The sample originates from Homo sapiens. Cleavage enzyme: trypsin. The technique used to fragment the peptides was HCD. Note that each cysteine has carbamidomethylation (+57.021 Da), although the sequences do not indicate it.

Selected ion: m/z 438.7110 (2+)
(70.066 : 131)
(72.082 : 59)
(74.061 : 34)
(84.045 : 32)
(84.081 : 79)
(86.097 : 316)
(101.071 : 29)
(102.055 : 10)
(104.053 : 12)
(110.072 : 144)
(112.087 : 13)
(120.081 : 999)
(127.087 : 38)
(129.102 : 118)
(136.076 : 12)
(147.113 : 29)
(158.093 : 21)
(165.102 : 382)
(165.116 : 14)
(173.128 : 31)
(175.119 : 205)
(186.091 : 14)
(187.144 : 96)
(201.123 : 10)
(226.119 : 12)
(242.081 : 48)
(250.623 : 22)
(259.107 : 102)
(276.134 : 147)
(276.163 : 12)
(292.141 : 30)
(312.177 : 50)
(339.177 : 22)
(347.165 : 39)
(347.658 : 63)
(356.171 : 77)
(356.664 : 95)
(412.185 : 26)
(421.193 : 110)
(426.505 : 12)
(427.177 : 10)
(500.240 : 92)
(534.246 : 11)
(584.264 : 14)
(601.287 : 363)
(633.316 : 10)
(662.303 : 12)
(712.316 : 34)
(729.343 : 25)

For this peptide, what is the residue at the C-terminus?
Arginine, symbol R.

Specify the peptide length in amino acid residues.
Its length is 7 residues.

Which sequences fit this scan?
FQTGMHR (98%)

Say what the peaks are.
y1: 175.12
y2: 312.18
y4: 500.24
y4²⁺: 250.62
y5: 601.29
y6: 729.34
b2: 276.13
y1-NH3: 158.09
y5-NH3: 584.26
y5-H2O²⁺: 292.14
y6-NH3: 712.32
y6-H2O²⁺: 356.17
y6-NH3²⁺: 356.66
b2-NH3: 259.11
internal TGMH: 427.18
imm(T): 74.06
imm(Q-NH3): 84.05
imm(Q): 101.07
imm(M): 104.05
imm(H): 110.07
imm(R-NH3): 112.09
imm(F): 120.08

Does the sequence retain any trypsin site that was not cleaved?
No, none.